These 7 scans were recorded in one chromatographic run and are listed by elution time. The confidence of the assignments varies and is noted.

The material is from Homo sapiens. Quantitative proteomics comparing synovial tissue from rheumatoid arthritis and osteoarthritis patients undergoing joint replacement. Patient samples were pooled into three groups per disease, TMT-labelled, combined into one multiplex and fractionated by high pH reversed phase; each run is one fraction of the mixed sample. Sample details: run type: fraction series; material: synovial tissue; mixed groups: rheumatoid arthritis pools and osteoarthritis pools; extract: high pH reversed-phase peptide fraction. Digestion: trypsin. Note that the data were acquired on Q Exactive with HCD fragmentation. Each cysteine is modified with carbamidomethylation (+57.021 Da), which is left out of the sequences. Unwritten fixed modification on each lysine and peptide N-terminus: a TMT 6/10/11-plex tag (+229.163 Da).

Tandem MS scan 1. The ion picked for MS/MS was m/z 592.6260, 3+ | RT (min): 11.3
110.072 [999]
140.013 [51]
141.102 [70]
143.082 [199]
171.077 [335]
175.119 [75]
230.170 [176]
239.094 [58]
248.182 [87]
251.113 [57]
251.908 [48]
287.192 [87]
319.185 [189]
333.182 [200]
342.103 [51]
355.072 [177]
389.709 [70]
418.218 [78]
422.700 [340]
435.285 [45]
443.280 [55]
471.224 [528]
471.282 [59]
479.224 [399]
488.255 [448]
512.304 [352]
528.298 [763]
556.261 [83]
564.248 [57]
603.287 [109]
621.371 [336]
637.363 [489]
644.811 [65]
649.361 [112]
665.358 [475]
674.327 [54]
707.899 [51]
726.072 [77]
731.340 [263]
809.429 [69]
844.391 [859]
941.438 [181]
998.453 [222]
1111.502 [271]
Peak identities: y1 +R = 175.119, y5 = 488.255, y6 +D = 603.287, y7 +A = 674.327, y8 +G = 731.340, y9 +P[+15.9949] = 844.391, y9++ = 422.700, y10 +P = 941.438, y10++ = 471.224, y12 +P[+15.9949]G = 1111.502, y12++ = 556.261, b1 +G = 287.192, b3 +P[+15.9949]A = 471.282, b4 +G = 528.298, b5 +H = 665.358, b5++ = 333.182, b6++ +P[+15.9949] = 389.709, b7++ +G = 418.218, b12++ = 644.811, a3 = 443.280, a5 = 637.363, int P[+15.9949]G-CO = 143.082, int P[+15.9949]G = 171.077, int HP[+15.9949] = 251.113, imm H = 110.072, cleaved tag = 230.170
Rank 1: GP[+15.9949]AGHP[+15.9949]GPP[+15.9949]GADGAQGR
ID confidence: 70%

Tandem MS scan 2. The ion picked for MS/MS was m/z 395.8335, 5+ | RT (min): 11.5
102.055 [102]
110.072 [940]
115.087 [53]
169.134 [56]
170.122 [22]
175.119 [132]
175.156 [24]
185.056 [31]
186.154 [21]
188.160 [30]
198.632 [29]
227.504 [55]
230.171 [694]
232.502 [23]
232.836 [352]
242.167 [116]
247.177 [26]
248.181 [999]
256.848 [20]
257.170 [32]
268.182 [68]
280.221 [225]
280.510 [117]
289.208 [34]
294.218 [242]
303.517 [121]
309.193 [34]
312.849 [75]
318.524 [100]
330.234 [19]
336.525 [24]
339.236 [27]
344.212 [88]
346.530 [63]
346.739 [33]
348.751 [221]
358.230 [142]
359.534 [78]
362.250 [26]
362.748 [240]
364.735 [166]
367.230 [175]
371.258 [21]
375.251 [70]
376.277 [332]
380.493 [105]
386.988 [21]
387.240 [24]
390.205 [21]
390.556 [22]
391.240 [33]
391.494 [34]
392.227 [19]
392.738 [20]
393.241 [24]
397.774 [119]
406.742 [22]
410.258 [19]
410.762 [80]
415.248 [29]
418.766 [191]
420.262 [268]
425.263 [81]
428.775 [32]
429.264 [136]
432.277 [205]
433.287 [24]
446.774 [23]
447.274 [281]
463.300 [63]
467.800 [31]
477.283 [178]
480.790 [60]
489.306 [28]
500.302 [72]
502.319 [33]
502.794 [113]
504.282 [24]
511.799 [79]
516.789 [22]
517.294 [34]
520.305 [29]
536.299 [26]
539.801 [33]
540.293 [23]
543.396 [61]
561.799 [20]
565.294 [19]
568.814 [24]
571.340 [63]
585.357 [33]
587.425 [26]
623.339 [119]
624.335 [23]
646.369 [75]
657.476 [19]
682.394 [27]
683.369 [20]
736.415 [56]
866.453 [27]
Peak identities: -
Rank 1: not identified

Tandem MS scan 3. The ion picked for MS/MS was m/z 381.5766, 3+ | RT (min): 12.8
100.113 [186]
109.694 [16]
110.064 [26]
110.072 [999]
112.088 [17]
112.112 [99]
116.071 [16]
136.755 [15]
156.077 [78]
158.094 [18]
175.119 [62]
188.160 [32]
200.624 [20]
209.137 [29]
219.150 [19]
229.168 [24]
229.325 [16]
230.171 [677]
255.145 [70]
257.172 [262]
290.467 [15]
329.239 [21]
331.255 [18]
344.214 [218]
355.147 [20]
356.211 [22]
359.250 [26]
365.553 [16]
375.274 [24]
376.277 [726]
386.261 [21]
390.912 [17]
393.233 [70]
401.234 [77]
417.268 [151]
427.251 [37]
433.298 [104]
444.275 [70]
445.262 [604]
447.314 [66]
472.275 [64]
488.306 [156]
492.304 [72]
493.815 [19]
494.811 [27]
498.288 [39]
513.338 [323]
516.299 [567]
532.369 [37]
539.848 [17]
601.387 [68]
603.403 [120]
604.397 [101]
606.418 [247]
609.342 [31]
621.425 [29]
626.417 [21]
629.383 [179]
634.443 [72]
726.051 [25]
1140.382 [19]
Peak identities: y1 +K = 376.277, y2 +H = 513.338, y2++ = 257.172, b1 +V = 329.239, b2 +G = 386.261, b5 +SVG = 629.383, y1-NH3 = 359.250, a5 = 601.387, imm H = 110.072, cleaved tag = 230.171
Rank 1: VGSVGHK via the M+1 peak
ID confidence: 85%

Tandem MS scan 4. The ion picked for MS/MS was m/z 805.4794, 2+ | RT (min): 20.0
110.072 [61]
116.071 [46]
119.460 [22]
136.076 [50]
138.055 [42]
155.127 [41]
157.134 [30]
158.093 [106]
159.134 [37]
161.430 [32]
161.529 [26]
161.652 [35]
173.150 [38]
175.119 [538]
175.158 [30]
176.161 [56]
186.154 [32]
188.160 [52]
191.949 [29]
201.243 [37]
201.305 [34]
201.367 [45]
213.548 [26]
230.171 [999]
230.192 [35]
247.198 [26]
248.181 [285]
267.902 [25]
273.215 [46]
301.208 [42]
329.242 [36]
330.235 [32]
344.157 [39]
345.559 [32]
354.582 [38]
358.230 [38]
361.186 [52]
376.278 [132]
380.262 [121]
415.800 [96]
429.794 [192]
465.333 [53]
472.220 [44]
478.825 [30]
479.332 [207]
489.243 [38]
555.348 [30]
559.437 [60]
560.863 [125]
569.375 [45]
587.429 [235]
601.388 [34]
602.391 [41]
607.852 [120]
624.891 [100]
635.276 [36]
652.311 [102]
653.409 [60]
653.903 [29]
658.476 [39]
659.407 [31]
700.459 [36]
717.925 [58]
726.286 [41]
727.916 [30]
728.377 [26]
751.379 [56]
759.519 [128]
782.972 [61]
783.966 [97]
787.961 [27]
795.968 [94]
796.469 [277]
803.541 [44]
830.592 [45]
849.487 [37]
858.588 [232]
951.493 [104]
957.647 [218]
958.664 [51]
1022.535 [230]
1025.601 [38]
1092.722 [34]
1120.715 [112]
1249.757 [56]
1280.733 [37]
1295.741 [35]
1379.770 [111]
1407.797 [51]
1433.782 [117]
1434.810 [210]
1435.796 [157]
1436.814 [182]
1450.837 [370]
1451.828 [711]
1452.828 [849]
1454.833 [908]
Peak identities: y1 +R = 175.119, y3 +GE = 361.186, y4 +Q = 489.243, y5 +Y = 652.311, y6 +V = 751.379, y8 +TV = 951.493, y9 +A = 1022.535, b1 +K = 587.429, b2 +A = 658.476, b3 +T = 759.519, b4 +V = 858.588, b5 +V = 957.647, b5++ = 479.332, b6 +Y = 1120.715, b6++ = 560.863, b7++ +Q = 624.891, b8++ +G = 653.409, b9++ +E = 717.925, y1-NH3 = 158.093, y3-NH3 = 344.157, y4-NH3 = 472.220, y5-NH3 = 635.276, a1 = 559.437, a4 = 830.592, a6 = 1092.722, precursor-H2O++ = 795.968, precursor-NH3++ = 796.469, imm Y = 136.076, cleaved tag = 230.171
Rank 1: KATVVYQGER via the M+1 peak
ID confidence: 99%

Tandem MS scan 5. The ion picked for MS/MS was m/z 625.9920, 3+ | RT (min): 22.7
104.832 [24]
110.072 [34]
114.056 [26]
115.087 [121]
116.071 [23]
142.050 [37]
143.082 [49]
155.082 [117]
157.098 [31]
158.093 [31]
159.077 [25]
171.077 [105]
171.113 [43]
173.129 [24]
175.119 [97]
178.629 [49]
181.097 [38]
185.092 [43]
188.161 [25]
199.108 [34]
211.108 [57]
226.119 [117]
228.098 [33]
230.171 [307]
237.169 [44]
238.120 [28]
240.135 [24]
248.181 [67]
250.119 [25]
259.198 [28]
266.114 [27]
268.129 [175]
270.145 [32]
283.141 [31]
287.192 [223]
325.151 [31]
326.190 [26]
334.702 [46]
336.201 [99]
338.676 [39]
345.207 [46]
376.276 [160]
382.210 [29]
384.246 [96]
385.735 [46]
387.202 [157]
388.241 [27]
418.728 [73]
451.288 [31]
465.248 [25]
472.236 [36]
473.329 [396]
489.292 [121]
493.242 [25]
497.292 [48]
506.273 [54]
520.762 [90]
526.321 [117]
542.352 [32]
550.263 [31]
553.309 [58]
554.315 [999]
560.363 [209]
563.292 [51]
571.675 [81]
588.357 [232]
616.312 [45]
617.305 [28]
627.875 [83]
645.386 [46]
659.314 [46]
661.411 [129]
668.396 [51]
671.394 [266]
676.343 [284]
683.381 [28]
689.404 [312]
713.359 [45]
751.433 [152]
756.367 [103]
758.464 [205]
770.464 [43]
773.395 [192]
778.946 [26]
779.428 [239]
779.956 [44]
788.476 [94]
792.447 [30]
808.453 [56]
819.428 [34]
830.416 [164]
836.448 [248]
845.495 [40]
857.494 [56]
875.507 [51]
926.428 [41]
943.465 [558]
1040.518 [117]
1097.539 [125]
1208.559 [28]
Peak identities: y1 +R = 175.119, y4 +PSF = 506.273, y5 +G = 563.292, y6 +P[+15.9949] = 676.343, y6++ = 338.676, y7 +P = 773.395, y7++ = 387.202, y8 +G = 830.416, y9 +P[+15.9949] = 943.465, y9++ = 472.236, y10 +P = 1040.518, y10++ = 520.762, y11 +G = 1097.539, b1 +G = 287.192, b2 +P = 384.246, b3 +P[+15.9949] = 497.292, b4 +G = 554.315, b6 +PQ = 779.428, b7 +G = 836.448, y1-NH3 = 158.093, y6-NH3 = 659.314, y7-NH3 = 756.367, b7-NH3 = 819.428, a1 = 259.198, a4 = 526.321, a6 = 751.433, a7 = 808.453, int P[+15.9949]G-CO = 143.082, int GP = 155.082, int PS-CO = 157.098, int P[+15.9949]G = 171.077, int PS = 185.092, int PP[+15.9949] = 211.108, int PQ = 226.119, int PP[+15.9949]G = 268.129, int GPQ = 283.141, int GPP[+15.9949]G = 325.151, int PP[+15.9949]GPQ = 493.242, int PP[+15.9949]GPQG = 550.263, cleaved tag = 230.171
Rank 1: GPP[+15.9949]GPQGPP[+15.9949]GPP[+15.9949]GPSFR
ID confidence: 90%

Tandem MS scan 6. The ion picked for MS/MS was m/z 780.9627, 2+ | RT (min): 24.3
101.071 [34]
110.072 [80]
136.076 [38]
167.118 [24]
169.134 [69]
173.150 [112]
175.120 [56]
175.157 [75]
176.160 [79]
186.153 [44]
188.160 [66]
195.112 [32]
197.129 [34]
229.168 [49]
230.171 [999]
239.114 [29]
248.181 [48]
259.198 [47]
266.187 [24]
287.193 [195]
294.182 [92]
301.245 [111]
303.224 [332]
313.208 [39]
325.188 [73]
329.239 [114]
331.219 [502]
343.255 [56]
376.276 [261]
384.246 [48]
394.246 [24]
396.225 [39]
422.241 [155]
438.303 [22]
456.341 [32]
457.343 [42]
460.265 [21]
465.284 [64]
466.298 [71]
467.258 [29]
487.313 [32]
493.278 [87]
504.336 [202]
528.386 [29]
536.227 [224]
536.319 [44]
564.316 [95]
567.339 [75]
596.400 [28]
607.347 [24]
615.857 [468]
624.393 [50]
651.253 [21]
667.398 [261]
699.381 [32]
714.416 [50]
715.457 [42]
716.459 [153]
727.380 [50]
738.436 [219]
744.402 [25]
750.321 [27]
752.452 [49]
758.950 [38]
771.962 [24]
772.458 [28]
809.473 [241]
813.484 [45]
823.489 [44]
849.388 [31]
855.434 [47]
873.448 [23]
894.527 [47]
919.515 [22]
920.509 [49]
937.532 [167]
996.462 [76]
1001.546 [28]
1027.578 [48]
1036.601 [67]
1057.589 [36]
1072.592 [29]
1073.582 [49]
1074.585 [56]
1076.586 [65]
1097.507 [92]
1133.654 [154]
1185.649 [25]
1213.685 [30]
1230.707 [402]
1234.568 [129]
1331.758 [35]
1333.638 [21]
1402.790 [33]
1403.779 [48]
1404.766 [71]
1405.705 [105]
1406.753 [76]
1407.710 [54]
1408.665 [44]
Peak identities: y1 +K = 376.276, y2 +Q = 504.336, y3 +Y = 667.398, y4 +A = 738.436, y5 +A = 809.473, y6 +Q = 937.532, y7 +V = 1036.601, y8 +P = 1133.654, y9 +P = 1230.707, y9++ = 615.857, b1 +T = 331.219, b4 +PPV = 624.393, b5 +Q = 752.452, b6 +A = 823.489, b7 +A = 894.527, b8 +Y = 1057.589, b9 +Q = 1185.649, y2-NH3 = 487.313, y6-NH3 = 920.509, y9-NH3 = 1213.685, y9-NH3++ = 607.347, a1 = 303.224, a4 = 596.400, precursor-H2O++ = 771.962, int PP-CO = 167.118, int PV-CO = 169.134, int PP = 195.112, int PV = 197.129, int PPV = 294.182, int PVQ = 325.188, int PVQA = 396.225, int PPVQ = 422.241, int PPVQA = 493.278, int PPVQAA = 564.316, imm Q = 101.071, imm Y = 136.076, cleaved tag = 230.171, precursor-H2O++ 13C = 772.458
Rank 1: TPPVQAAYQK
ID confidence: 99%

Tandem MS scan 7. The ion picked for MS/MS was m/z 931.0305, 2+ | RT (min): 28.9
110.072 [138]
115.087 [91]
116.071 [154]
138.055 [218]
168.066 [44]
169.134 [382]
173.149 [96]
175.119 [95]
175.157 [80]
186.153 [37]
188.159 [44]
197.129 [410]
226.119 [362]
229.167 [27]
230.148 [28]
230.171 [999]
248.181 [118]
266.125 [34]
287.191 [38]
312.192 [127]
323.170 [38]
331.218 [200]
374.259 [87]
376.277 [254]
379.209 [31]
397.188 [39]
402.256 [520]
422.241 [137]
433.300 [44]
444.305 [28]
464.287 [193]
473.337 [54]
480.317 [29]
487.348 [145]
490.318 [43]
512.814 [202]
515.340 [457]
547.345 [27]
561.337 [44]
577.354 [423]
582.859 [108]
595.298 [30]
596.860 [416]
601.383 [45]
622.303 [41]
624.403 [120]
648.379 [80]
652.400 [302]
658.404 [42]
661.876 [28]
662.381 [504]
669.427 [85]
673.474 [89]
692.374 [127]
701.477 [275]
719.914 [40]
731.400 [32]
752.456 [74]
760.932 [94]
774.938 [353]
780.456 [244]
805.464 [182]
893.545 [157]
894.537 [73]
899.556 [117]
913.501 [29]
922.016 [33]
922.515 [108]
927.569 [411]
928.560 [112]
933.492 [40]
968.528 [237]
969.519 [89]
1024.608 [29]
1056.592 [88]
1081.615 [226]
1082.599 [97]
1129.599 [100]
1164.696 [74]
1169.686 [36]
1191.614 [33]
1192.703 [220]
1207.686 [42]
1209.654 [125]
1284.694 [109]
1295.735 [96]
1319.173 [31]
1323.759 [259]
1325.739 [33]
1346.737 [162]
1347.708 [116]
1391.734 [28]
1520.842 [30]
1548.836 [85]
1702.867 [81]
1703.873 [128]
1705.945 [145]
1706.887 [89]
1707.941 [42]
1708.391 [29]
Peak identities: y1 +K = 376.277, y2 +N = 490.318, y3 +S = 577.354, y4 +D = 692.374, y5 +L = 805.464, y6 +Y = 968.528, y7 +L = 1081.615, y8 +Q = 1209.654, y9 +H = 1346.737, b1 +T = 331.218, b2 +A = 402.256, b3 +I = 515.340, b4 +H = 652.400, b5 +Q = 780.456, b6 +L = 893.545, b7 +Y = 1056.592, b8 +L = 1169.686, b9 +D = 1284.694, a2 = 374.259, a3 = 487.348, a4 = 624.403, precursor-H2O++ = 922.016, precursor-NH3++ = 922.515, int IHQ = 379.209, imm H = 110.072, cleaved tag = 230.171
Rank 1: TAIHQLYLDSNK
ID confidence: 99%